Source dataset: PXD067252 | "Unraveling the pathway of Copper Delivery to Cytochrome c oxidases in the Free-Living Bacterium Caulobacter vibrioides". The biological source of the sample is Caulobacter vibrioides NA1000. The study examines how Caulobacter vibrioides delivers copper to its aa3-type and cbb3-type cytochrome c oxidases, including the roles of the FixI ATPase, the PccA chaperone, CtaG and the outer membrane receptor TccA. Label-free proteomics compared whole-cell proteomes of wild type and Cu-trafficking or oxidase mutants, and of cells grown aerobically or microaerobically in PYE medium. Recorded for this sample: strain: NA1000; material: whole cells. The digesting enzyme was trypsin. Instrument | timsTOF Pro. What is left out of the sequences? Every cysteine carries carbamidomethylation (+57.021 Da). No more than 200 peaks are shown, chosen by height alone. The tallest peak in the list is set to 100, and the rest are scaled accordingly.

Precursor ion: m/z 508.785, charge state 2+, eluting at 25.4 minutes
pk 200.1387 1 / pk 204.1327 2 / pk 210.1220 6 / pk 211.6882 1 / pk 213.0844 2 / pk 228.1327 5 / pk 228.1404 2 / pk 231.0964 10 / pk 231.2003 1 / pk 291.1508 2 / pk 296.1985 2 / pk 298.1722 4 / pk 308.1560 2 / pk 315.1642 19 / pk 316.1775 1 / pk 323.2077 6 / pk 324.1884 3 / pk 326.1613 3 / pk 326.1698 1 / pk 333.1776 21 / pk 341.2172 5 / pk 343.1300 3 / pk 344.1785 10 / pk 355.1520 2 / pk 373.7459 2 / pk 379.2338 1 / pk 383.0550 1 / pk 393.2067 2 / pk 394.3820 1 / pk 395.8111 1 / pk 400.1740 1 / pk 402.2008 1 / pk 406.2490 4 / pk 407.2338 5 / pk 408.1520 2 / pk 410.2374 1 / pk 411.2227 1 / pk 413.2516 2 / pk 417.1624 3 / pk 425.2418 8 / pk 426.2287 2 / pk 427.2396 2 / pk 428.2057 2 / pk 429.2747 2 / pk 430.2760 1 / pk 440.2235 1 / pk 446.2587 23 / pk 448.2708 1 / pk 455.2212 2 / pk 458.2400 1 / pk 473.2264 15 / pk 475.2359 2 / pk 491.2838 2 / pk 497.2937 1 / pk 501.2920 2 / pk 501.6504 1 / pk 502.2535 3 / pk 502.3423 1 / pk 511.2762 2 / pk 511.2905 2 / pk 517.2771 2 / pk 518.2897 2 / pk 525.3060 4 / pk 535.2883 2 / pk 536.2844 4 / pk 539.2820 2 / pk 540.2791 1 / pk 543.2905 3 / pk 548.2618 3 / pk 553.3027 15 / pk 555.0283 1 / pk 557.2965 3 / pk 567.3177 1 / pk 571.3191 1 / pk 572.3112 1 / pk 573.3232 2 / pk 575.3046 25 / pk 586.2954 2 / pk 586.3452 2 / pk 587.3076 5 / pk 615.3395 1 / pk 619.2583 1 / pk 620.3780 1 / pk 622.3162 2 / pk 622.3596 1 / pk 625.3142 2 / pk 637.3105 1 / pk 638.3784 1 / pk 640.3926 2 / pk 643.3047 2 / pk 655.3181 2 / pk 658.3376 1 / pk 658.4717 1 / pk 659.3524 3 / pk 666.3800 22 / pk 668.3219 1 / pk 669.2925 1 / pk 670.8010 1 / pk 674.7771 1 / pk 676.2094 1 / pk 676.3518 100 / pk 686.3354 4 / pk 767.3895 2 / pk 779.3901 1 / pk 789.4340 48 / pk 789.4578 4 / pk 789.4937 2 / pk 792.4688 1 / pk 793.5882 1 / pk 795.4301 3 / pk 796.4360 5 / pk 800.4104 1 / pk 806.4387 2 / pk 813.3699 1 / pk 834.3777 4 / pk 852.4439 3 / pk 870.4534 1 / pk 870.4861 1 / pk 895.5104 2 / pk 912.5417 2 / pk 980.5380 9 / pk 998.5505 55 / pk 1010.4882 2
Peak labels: y2 204.1327, y3 333.1776, y4 446.2587, y5 575.3046, y6 676.3518, y7 789.4340, b2 228.1327, b3 341.2172, b5 571.3191, b8 870.4534, y3-H2O 315.1642, y5-H2O 557.2965, y6-H2O 658.3376, y8-H2O 870.4861, b2-H2O 210.1220, b3-H2O 323.2077, b3-NH3 324.1884, b4-NH3 425.2418, b5-H2O 553.3027, b6-H2O 666.3800, b7-H2O 795.4301, b8-H2O 852.4439, a2 200.1387, int(TE-H2O) 213.0844, int(TE) 231.0964, int(ITE-H2O) 326.1698, int(ITE) 344.1785, int(TEIE) 473.2264
Match: QVITEIEGK
Assignment confidence: firm
Modified residues: none
Elemental formula: C44H77N11O16
Calculated mass: 1015.5550 Da
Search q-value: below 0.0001
Protein: Cobaltochelatase subunit CobT (CCNA_00708, A0A0H3C7M1)
Position in protein: 559-567
Precursor neutral mass: 1015.555 Da
Order taken from the database: Q1-V2